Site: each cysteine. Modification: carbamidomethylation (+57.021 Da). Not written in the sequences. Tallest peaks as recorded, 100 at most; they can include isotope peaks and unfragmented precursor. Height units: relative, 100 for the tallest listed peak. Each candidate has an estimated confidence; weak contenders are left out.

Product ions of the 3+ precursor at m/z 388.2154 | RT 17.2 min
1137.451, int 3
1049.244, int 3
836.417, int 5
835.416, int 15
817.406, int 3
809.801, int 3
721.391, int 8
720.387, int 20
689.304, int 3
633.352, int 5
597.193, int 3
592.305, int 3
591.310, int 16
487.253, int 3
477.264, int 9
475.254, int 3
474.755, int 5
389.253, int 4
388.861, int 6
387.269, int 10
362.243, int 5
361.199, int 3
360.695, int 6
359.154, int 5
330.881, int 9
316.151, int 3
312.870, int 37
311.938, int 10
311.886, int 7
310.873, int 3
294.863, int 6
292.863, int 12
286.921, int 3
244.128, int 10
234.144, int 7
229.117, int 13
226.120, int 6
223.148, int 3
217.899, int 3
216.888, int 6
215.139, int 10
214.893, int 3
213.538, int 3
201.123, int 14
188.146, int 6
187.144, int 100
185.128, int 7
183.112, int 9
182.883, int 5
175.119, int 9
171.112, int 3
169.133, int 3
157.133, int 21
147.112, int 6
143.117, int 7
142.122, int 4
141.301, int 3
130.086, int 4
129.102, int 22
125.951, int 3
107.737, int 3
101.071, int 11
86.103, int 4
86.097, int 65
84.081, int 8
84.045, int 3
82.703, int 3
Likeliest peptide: TILDSGVDKSK
Probability: 0.99
Mods: none | Calculated mass: 1161.6241 Da | Explained intensity: 58% | Bond coverage: 8 of 10 | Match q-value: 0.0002 | Species: Aspergillus brasiliensis | Neutral mass: 1161.624 Da | Order not shown by the fragments: T1-I2, G6-V7
What each peak is: 187.144 a2 | 86.097 imm L/I | 129.102 y1-H2O | 720.387 y7 | 835.416 y8 | 201.123 int(LD-CO) | 229.117 int(LD) | 244.128 int(DK) | 215.139 b2 | 477.264 y4 | 84.081 imm K-NH3 | 721.391 y7 13C | 234.144 y2 | 147.112 y1 | 188.146 a2 13C | 360.695 y7^2 | 359.154 int(DSGV) | 633.352 y6 | 362.243 y3 | 836.417 y8 13C | 474.755 y9^2 | 130.086 y1-NH3 | 361.199 y7^2 13C | 817.406 y8-H2O | 475.254 y9^2 13C | 316.151 int(LDS)

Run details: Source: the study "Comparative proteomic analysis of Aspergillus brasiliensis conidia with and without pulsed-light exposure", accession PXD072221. This sample is of Aspergillus brasiliensis CBS 101740 origin. Recorded for this sample: strain: CBS 101740; material: conidia; treatment: pulsed light; dose: 1.24 J/cm2. Digestion: trypsin. Which instrument? Q Exactive HF.